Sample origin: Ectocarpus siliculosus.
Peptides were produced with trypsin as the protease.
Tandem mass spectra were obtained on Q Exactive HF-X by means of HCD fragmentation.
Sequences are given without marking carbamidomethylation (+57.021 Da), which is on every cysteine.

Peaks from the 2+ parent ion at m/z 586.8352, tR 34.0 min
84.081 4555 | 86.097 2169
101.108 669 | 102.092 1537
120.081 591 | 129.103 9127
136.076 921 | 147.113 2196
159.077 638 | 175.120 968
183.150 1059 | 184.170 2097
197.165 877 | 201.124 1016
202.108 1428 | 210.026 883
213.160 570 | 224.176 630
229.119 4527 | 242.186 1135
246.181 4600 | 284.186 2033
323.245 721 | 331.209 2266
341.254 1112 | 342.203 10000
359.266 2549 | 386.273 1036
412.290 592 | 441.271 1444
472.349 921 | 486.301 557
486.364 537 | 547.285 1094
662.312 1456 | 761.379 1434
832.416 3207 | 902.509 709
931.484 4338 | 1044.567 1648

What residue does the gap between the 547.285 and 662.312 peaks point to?
The residue matching the gap of 115.027 is aspartate (D), residue mass 115.027.

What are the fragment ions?
175.120 -> y1 +R, 331.209 -> y3 +GV, 547.285 -> y5 +TD, 662.312 -> y6 +D, 761.379 -> y7 +V, 832.416 -> y8 +A, 931.484 -> y9 +V, 1044.567 -> y10 +L, 242.186 -> b2 +KL, 341.254 -> b3 +V, 412.290 -> b4 +A, 224.176 -> b2-18, 323.245 -> b3-18, 101.108 -> a1, 84.081 -> imm. K-17, 86.097 -> imm. L/I

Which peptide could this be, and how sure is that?
1. KLVAVDTDGVR	confident

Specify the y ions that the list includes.
y1, y3, y5, y6, y7, y8, y9 and y10.